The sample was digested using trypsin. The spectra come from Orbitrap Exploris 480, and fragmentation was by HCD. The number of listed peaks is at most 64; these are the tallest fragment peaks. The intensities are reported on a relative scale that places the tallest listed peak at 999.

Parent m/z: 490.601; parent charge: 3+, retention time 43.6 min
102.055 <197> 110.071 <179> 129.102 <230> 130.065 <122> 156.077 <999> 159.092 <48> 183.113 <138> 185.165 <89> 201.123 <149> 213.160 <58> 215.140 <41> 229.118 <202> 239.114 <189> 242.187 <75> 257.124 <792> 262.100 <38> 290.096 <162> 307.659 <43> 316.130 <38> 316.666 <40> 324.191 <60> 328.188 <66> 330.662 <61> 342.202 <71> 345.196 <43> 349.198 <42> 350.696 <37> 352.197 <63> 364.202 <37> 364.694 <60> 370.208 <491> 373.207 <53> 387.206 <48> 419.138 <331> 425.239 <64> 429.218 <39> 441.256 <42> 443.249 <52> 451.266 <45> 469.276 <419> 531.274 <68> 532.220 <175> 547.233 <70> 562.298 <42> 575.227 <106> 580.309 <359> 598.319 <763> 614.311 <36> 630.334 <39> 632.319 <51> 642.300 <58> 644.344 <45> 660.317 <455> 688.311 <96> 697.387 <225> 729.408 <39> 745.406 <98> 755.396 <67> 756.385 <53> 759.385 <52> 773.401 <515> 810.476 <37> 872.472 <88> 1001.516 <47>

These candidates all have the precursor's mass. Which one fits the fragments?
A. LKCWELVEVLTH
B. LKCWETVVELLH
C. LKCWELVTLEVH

Choose A, LKCWELVEVLTH. The b and y ion matches total 17 for A, 7 for B and 13 for C.

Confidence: high, 99%
What each peak is:
m/z 156.077: y1
m/z 257.124: y2
m/z 598.319: y5
m/z 773.401: b6
m/z 370.208: y3
m/z 660.317: b5
m/z 469.276: y4
m/z 580.309: y5-H2O
m/z 419.138: int(CWE)
m/z 697.387: y6
m/z 229.118: int(VE)
m/z 102.055: Imm-E
m/z 239.114: y2-H2O
m/z 110.071: Imm-H
m/z 532.220: int(CWEL)
m/z 290.096: int(CW)
m/z 201.123: int(VE-CO)
m/z 745.406: a6
m/z 185.165: int(LV-CO)
m/z 872.472: b7
m/z 242.187: b2
m/z 342.202: int(ELV)
m/z 547.233: int(KCWE)
m/z 531.274: b4
m/z 755.396: b6-H2O
m/z 328.188: int(VEV)
m/z 352.197: y3-H2O
m/z 330.662: b5++
m/z 324.191: int(ELV-H2O)
m/z 642.300: b5-H2O
m/z 213.160: int(LV)
m/z 443.249: int(EVLT)
m/z 632.319: a5
m/z 387.206: b6++
m/z 159.092: Imm-W
m/z 1001.516: b8
m/z 451.266: y4-H2O
m/z 345.196: b3
m/z 349.198: y6++
m/z 215.140: int(LT)
m/z 262.100: int(CW-CO)
m/z 316.130: int(WE)
m/z 810.476: y7